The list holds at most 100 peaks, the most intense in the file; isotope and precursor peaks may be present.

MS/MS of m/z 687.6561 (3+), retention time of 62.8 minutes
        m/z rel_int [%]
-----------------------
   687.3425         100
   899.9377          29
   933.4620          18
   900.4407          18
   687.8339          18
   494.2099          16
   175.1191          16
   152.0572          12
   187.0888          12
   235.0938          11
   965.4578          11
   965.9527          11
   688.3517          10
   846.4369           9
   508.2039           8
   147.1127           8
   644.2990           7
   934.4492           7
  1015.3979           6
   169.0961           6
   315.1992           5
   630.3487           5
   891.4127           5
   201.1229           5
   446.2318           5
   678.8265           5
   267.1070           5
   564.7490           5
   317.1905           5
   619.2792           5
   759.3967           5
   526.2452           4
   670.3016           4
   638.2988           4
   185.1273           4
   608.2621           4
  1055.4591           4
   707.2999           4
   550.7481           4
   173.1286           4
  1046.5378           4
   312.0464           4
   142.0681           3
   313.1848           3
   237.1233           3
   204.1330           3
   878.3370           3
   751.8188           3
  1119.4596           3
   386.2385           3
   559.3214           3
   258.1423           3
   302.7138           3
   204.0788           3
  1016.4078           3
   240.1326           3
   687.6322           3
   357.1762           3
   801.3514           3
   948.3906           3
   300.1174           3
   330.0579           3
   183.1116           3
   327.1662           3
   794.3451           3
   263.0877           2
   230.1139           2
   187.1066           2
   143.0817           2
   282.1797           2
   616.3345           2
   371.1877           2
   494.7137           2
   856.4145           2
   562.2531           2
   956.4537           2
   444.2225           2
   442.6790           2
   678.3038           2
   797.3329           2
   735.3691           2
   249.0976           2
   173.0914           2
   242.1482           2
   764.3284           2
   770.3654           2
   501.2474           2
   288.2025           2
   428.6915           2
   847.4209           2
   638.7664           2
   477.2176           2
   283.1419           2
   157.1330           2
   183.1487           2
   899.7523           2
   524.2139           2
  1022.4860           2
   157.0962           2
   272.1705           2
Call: MMSNEREHLSSEALEAAR
Match probability: 0.99
PTMs: none | Precursor error: +2.4 ppm | Explained intensity: 39% | Protein match: Large ribosomal subunit protein uL16 (rpl-10L, Q09533) | Species: Caenorhabditis elegans | Peptide ends: one end was not made by the enzyme | Residues whose order the peaks leave open: N4-E7
Peak identities: AA internal 143.08; AL-CO internal 157.13; LS-CO internal 173.13; y_1 175.12; LS-H2O internal 183.11; AL internal 185.13; LS internal 201.12; a_2 235.09; EH-H2O internal 249.10; b_2 263.09; EH internal 267.11; y_3 317.19; y_4 446.23; b_8++ 508.20; y_5 559.32; b_9++ 564.75; b_10++ 608.26; y_6 630.35; b_12-H2O++ 707.30; b_13++ 751.82; y_7 759.40; y_8 846.44; y_15-H2O++ 847.42; y_15++ 856.41; b_7 878.34; y_16-NH3++ 891.41; y_16++ 899.94; y_16++ isotope 900.44; y_9 933.46; y_17-H2O++ 956.45; y_17++ 965.46; y_17++ isotope 965.95; b_8 1015.40; b_8 isotope 1016.41; y_10 1046.54

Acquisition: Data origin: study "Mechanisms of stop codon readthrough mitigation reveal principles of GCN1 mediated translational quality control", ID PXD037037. The study covers Caenorhabditis elegans and Homo sapiens. Proteolysis: trypsin. Tandem mass spectra were obtained on Q Exactive HF by means of HCD fragmentation.